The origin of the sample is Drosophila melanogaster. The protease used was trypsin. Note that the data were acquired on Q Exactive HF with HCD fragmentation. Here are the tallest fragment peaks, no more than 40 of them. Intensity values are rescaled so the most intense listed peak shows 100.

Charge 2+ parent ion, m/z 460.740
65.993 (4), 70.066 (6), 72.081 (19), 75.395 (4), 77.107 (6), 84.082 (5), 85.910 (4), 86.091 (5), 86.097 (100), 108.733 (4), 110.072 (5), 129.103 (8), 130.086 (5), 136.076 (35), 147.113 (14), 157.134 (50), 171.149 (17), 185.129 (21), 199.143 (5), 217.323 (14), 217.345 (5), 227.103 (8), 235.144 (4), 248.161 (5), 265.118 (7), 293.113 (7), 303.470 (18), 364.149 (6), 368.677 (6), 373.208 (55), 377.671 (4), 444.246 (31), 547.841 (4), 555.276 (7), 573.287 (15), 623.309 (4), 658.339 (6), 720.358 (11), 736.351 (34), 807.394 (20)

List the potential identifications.
LAYEAPEK, confident

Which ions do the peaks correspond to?
147.113  y1 +K
373.208  y3 +PE
444.246  y4 +A
573.287  y5 +E
736.351  y6 +Y
368.677  y6++
807.394  y7 +A
185.129  b2 +LA
129.103  y1-H2O
130.086  y1-NH3
555.276  y5-H2O
157.134  a2
227.103  internal PE
265.118  internal YE-CO
293.113  internal YE
364.149  internal AYE
70.066  imm. P
84.082  imm. K-NH3
86.097  imm. L/I
136.076  imm. Y

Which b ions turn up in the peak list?
b2.

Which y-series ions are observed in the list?
y1, y3, y4, y5, y6 and y7.